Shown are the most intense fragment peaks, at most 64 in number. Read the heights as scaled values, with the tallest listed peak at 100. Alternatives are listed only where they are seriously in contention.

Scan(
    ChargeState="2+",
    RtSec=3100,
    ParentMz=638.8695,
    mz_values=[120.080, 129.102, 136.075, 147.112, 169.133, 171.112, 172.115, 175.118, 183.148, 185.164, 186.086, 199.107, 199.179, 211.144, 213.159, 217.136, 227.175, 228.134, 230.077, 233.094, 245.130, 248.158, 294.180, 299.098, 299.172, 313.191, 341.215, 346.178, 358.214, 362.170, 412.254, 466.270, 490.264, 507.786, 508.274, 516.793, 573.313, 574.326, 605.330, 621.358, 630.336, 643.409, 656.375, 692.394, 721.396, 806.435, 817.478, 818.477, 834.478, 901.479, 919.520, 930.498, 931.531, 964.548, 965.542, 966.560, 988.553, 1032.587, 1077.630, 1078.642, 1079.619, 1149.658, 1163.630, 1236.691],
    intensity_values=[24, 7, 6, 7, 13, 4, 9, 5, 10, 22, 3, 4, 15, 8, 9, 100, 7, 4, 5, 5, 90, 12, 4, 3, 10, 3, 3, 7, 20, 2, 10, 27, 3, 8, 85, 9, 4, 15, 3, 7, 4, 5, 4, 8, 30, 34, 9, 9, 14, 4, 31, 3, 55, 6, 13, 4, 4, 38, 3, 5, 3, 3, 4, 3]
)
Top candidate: MLIINAIPYTK (99%)
Elemental formula: C60H101N13O15S; Mass error: -1.3 ppm; Share of listed intensity explained: 55%; Cleavages seen: 8 of 10; Protein match: RuvB-like 2 (ruvb-2, Q9GZH2); Protein positions: 350-360
Fragment annotation: y1-H2O at 129.102, immonium Y at 136.075, y1 at 147.112, int IP-CO at 183.148, int NA at 186.086, int LI-CO at 199.179, int IP at 211.144, a2 at 217.136, int LI at 227.175, int IN at 228.134, b2 at 245.130, y2 at 248.158, int INA at 299.172, int IIN at 341.215, b3 at 358.214, int PYT at 362.170, int IINA at 412.254, y4-H2O at 490.264, y4 at 508.274, y5 at 621.358, b6 at 656.375, y6 at 692.394, y7 at 806.435, y8 at 919.520

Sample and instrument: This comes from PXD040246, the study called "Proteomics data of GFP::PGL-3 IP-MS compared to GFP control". The sample was prepared from Caenorhabditis elegans. The sample: material: embryos; treatment: heat stress (26 °C); extract: GFP-Trap immunoprecipitation. For digestion, trypsin was used. Precursors were fragmented using HCD; instrument: Orbitrap Exploris 480.